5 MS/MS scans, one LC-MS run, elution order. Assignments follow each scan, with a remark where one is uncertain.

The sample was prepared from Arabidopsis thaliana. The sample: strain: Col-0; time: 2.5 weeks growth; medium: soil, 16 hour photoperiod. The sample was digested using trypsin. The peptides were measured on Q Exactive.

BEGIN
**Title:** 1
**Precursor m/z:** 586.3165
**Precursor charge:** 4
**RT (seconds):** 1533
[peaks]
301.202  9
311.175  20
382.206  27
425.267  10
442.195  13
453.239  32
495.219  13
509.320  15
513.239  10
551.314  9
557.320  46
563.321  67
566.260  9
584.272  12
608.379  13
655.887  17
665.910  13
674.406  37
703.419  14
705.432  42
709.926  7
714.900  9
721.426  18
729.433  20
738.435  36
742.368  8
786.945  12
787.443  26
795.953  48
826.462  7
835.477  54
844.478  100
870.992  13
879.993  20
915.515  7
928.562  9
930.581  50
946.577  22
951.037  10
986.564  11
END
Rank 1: DSPAAAAAPDGATATKPKP[+15.9949]PPIGPK
Conf.: tentative, 50%
Next best: DSPAAAAAPDGATATKP[+15.9949]KPPPIGPK [doubtful, 15%]
Too few site-determining ions to place the modification firmly.
Identified fragments, assuming the first: 608.379 y6, 721.426 y7, 425.267 y8^2, 946.577 y9, 674.406 y13^2, 709.926 y14^2, 738.435 y15^2, 795.953 y16^2, 844.478 y17^2, 563.321 y17^3, 879.993 y18^2, 915.515 y19^2, 951.037 y20^2, 986.564 y21^2, 442.195 b5, 513.239 b6, 584.272 b7, 729.433 y15-18^2, 786.945 y16-18^2, 787.443 y16-17^2, 835.477 y17-18^2, 870.992 y18-18^2, 495.219 b6-18, 566.260 b7-18, 311.175 int(PAAA)

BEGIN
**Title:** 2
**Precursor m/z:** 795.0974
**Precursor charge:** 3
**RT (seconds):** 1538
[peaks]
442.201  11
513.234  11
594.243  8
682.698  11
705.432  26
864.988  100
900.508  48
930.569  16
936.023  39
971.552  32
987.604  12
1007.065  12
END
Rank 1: DSPAAAAAPDGATATKPK[+57.0215]PPPIGPK
Conf.: doubtful, 20%
Next best: DSPAAAAAPDGATATK[+57.0215]PKPPPIGPK [doubtful, 15%]
Too few site-determining ions to place the modification firmly.
Identified fragments, assuming the first: 705.432 y7, 987.604 y9, 864.988 y17^2, 900.508 y18^2, 936.023 y19^2, 971.552 y20^2, 1007.065 y21^2, 442.201 b5, 513.234 b6

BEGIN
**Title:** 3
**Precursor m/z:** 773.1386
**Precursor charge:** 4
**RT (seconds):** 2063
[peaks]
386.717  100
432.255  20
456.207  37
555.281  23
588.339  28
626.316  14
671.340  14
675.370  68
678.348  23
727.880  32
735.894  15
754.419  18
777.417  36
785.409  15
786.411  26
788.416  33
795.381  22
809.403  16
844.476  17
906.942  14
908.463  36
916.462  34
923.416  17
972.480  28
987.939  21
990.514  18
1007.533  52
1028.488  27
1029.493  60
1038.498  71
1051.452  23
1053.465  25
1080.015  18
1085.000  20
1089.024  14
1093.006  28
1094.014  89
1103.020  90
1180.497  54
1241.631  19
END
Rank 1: unidentified

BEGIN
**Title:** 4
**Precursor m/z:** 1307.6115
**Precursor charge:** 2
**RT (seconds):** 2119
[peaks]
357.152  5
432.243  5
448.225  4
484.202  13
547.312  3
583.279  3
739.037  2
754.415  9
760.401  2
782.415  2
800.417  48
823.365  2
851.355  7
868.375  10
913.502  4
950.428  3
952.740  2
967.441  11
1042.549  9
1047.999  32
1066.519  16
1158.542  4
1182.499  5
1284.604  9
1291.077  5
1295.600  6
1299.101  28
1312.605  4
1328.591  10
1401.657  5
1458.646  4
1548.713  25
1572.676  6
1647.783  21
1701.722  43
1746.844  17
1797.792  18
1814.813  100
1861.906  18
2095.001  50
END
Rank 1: NNAGYPHNVVFDEDEIPS[+27.9949]GVDVAK
Conf.: doubtful, 35%
Identified fragments: 432.243 y4, 800.417 y8, 913.502 y9, 1042.549 y10, 1401.657 y13, 1548.713 y14, 1647.783 y15, 1746.844 y16, 2095.001 y19, 1047.999 y19^2, 357.152 b4, 868.375 b8, 967.441 b9, 1066.519 b10, 1328.591 b12, 1572.676 b14, 1701.722 b15, 851.355 b15^2, 1814.813 b16, 782.415 y8-18, 950.428 b9-17, 1797.792 b16-17, 1299.101 p-17^2, 484.202 int(PS[+27.9949]GVD)

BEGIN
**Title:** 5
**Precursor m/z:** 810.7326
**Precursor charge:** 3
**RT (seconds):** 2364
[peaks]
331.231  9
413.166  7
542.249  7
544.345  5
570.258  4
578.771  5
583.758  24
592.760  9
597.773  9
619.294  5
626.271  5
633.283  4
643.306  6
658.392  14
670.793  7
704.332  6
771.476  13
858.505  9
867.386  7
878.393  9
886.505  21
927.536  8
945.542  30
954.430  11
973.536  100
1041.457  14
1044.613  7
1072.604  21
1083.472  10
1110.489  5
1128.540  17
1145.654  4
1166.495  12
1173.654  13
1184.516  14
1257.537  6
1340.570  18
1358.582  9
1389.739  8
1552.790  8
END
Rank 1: SSPDAEKYYSETVSS[+27.9949]LNNVLAK
Conf.: tentative, 60%
Next best: SSPDAEKYYSETVS[+27.9949]SLNNVLAK [doubtful, 30%]
Too few site-determining ions to place the modification firmly.
Identified fragments, assuming the first: 544.345 y5, 658.392 y6, 771.476 y7, 886.505 y8, 973.536 y9, 1072.604 y10, 1173.654 y11, 1389.739 y13, 1552.790 y14, 878.393 b8, 1041.457 b9, 1257.537 b11, 1358.582 b12, 1110.489 b10-18, 1340.570 b12-18, 670.793 b12-18^2, 413.166 int(PDAE), 704.332 int(PDAEKY)